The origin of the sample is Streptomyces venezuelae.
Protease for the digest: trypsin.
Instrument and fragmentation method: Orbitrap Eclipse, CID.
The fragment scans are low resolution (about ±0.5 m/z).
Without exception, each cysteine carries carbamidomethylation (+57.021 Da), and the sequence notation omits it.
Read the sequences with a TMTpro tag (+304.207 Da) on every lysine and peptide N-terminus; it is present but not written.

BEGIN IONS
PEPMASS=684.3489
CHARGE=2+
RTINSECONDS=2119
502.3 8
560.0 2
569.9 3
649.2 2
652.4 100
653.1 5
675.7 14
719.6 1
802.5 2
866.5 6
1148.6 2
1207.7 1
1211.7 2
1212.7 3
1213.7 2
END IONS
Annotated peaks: y5 (502.3), b5 (866.5)
Likeliest peptide: M(ox)VAEDAAGQR (confidence 0.60)
Measured neutral mass: 1366.683 Da